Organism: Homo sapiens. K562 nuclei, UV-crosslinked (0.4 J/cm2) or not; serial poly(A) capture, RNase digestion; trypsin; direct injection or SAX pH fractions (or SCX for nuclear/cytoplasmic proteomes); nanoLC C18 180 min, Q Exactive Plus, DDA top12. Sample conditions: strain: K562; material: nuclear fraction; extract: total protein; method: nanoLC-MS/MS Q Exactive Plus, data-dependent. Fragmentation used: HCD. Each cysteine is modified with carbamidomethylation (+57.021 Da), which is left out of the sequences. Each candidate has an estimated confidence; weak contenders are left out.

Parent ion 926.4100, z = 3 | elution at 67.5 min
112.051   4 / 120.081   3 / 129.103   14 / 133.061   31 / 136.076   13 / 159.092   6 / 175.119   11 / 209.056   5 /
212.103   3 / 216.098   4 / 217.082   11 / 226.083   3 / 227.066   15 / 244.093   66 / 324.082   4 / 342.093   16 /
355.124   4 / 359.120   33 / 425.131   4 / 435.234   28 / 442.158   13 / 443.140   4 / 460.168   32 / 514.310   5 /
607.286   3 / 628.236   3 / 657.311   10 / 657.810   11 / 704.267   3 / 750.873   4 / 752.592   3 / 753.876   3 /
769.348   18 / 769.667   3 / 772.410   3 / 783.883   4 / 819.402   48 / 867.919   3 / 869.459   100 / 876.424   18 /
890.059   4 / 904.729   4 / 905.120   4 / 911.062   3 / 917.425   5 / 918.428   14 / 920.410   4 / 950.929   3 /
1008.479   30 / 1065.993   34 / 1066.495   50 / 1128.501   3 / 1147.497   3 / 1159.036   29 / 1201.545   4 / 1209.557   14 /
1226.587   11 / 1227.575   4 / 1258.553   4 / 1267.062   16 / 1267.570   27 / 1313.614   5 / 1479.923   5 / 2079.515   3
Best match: DQDTWDYTNPNLSGQGDPGSNPNKR via the M+1 peak (prob. 90%)
PTMs: none
Elemental formula: C115H170N36O45
Calculated monoisotopic mass: 2775.2121 Da
Intensity explained: 82%
From protein: Heterogeneous nuclear ribonucleoprotein L (HNRNPL, P14866)
Residues: 279-303
Organism: Homo sapiens
Measured neutral mass: 2776.208 Da (M+1 peak)
Assigned peaks:
m/z 869.459: y8
m/z 244.093: b2
m/z 1066.495: y20++ isotope
m/z 819.402: y16++
m/z 1065.993: y20++
m/z 359.120: b3
m/z 460.168: b4
m/z 1008.479: y19++
m/z 1159.036: y21++
m/z 435.234: y8++
m/z 1267.570: y23++ isotope
m/z 876.424: y17++
m/z 342.093: b3-NH3
m/z 1267.062: y23++
m/z 227.066: b2-NH3
m/z 918.428: y18-NH3++
m/z 1209.557: y22++
m/z 136.076: Imm-Y
m/z 442.158: b4-H2O
m/z 217.082: internal DT
m/z 657.810: y13++ isotope
m/z 1226.587: y12
m/z 175.119: y1
m/z 657.311: y13++
m/z 159.092: Imm-W
m/z 1313.614: y13
m/z 514.310: y4
m/z 1258.553: y23-NH3++
m/z 920.410: precursor-NH3+++
m/z 443.140: b4-NH3
m/z 216.098: a2
m/z 628.236: b5-H2O
m/z 226.083: b2-H2O
m/z 212.103: internal NP
m/z 772.410: y7
m/z 867.919: y17-NH3++